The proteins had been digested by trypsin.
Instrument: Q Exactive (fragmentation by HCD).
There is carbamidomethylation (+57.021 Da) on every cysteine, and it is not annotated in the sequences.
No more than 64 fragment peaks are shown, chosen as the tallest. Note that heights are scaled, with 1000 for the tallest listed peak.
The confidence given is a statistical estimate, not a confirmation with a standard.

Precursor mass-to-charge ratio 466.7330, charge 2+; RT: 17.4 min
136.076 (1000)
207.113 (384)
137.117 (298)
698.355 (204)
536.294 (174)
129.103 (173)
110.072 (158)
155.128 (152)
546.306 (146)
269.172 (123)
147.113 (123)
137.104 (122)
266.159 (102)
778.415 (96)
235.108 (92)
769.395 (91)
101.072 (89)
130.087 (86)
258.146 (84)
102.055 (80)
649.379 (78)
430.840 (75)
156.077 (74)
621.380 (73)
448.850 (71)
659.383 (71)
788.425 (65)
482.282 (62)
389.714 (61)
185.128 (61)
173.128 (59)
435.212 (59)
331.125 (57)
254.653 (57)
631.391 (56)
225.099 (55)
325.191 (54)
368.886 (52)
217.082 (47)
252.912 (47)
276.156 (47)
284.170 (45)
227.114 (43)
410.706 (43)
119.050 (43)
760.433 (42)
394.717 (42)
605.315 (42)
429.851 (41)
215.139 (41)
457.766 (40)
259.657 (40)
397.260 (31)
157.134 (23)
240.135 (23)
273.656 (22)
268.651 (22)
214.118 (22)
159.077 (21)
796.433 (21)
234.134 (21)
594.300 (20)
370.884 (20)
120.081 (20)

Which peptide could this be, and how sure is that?
YASENVNK[+8.0142]
Confidence: 0.99

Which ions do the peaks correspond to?
imm E = 102.06; imm Y = 136.08; y1-H2O = 137.12; y1 = 155.13; a2 = 207.11; b2 = 235.11; y2 = 269.17; int(SEN) = 331.13; y4 = 482.28; y5-NH3 = 594.30; y6 = 698.36; y7 = 769.40

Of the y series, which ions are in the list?
y1, y2, y4, y6 and y7.

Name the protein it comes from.
Ras-related protein Rab-1A (RAB1A, P62820, Homo sapiens), residues 112 to 119; number of other genes with the same peptide: 1.

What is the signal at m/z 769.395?
Assignment for m/z 769.395: y7, i.e. the last 7 residues (ASENVNK), charge 1+.